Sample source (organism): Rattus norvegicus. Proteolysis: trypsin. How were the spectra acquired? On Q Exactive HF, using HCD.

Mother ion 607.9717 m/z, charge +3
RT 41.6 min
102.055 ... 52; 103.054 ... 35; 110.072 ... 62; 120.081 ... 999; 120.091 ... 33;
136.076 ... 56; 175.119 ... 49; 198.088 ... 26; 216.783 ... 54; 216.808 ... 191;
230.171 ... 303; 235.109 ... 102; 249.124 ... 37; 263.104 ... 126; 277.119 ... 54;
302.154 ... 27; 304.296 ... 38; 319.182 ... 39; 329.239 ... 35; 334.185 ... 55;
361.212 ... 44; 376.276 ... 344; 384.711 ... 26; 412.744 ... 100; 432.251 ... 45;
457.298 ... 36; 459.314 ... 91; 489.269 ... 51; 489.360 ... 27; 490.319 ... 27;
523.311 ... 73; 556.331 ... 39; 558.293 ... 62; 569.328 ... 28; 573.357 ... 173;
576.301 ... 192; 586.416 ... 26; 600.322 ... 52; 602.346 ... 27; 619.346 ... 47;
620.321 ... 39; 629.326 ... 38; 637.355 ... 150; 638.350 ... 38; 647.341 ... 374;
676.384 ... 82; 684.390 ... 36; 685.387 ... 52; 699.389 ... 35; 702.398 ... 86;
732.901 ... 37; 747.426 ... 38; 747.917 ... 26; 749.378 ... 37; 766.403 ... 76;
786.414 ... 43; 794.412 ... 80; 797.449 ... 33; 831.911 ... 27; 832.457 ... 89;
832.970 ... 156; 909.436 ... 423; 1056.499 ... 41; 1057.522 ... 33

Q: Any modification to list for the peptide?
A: Yes. The peptide carries the following: a TMT 6/10/11-plex tag on the N-terminus, oxidation on M11 and a TMT 6/10/11-plex tag on K12.

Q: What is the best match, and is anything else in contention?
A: (+229.16)-MAGSAFDFENM(+15.99)K(+229.16) - confident

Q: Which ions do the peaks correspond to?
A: 120.081: F immonium | 909.436: b7+ | 647.341: b5+ | 376.276: y1+ | 230.171: tag ion | 576.301: b4+ | 573.357: y3-CH4SO+ | 637.355: y3+ | 263.104: int(FD) | 235.109: int(FD-CO) | 459.314: y2-CH4SO+ | 702.398: y4-CH4SO+ | 794.412: b6+ | 766.403: y4+ | 523.311: y2+ | 558.293: b4-H2O+ | 277.119: int(FE) | 102.055: E immonium | 489.269: b3+ | 619.346: y3-H2O+ | 432.251: b2+ | 361.212: b1+ | 1056.499: b8+ | 319.182: y3++ | 620.321: y3-NH3+ | 629.326: b5-H2O+ | 749.378: y4-NH3+ | 249.124: int(FE-CO)

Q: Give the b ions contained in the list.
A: b1, b2, b3, b4, b5, b6, b7 and b8.

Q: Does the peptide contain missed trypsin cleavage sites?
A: No missed cleavages.

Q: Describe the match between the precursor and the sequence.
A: The calculated m/z comes out at 607.9687, for an error of +4.9 ppm.